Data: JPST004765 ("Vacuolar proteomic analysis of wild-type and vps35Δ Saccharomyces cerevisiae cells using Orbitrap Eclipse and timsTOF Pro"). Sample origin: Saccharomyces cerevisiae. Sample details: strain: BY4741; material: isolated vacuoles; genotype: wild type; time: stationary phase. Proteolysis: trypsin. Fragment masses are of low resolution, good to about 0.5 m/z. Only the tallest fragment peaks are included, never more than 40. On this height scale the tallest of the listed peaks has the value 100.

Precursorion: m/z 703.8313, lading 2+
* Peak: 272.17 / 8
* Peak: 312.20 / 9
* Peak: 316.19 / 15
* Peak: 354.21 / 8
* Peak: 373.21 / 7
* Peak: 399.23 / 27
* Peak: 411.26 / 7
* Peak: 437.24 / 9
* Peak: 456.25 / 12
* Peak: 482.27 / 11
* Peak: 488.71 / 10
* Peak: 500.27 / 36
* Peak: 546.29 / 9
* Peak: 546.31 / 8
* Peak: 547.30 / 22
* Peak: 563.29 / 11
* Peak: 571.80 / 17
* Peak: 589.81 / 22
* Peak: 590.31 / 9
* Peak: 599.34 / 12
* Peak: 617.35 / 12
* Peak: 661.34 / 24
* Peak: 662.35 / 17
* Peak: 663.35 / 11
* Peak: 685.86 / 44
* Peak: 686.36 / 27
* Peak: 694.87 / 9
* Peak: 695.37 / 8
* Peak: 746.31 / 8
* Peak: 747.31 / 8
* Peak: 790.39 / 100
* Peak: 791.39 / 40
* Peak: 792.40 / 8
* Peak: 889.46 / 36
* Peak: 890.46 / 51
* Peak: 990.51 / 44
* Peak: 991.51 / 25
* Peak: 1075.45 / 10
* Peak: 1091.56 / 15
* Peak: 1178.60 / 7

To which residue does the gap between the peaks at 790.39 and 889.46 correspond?
Between the peaks lies a gap of 99.07, matching valine (V), for which the residue mass is 99.07.

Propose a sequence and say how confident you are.
- DISTTVENWDAR - 99%

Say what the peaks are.
790.39 (y6) | 990.51 (y8) | 791.39 (y6+i) | 889.46 (y7) | 500.27 (b5-H2O) | 399.23 (b4-H2O) | 991.51 (y8+i) | 661.34 (y5) | 589.81 (y10²⁺) | 547.30 (y4) | 1091.56 (y9) | 316.19 (b3) | 599.34 (b6-H2O) | 617.35 (b6) | 546.29 (y9²⁺) | 694.87 (parent-H2O²⁺) | 746.31 (b7) | 1178.60 (y10)

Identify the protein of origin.
Alpha-mannosidase (AMS1, P22855), residues 828 to 839.

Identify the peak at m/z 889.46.
The peak at m/z 889.46 is the ion y7, which here means the last 7 residues (VENWDAR), charge 1+.

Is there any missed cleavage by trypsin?
It has none.